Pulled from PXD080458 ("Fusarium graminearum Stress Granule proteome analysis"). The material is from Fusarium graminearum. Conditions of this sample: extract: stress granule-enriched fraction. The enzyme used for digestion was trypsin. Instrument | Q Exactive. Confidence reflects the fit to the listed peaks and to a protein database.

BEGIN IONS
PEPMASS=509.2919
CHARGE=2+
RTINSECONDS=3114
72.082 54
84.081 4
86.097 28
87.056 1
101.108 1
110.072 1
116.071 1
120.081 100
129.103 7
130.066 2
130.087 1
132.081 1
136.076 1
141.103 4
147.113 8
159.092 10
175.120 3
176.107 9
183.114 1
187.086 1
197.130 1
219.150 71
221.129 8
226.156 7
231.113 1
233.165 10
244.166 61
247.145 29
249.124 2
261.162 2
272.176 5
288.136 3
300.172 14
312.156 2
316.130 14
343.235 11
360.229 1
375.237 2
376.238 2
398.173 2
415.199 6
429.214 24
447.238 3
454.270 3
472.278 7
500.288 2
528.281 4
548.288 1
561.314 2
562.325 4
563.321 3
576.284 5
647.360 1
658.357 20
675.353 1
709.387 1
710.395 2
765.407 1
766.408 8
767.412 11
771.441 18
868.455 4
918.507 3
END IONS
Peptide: VFIWEVPK (confident)
PTMs: none
Elemental formula: C52H76N10O11
Share of listed intensity explained: 87%
Backbone bonds with an ion: 7 of 7
Species: Gibberella zeae
Observed mass: 1016.569 Da
Matched peaks: 147.11 y1, 244.17 y2, 343.24 y3, 472.28 y4, 658.36 y5, 771.44 y6, 918.51 y7, 247.15 b2, 360.23 b3, 675.35 b5, 129.10 y1-H2O, 130.09 y1-NH3, 226.16 y2-H2O, 454.27 y4-H2O, 219.15 a2, 647.36 a5, 500.29 precursor-H2O^2, 197.13 int(VP), 233.17 int(FI-CO), 261.16 int(FI), 272.18 int(IW-CO), 288.14 int(WE-CO), 300.17 int(IW), 316.13 int(WE), 415.20 int(WEV), 429.21 int(IWE), 447.24 int(FIW), 528.28 int(IWEV), 576.28 int(FIWE), 72.08 immonium V, 84.08 immonium K-NH3, 86.10 immonium L/I, 101.11 immonium K, 120.08 immonium F, 159.09 immonium W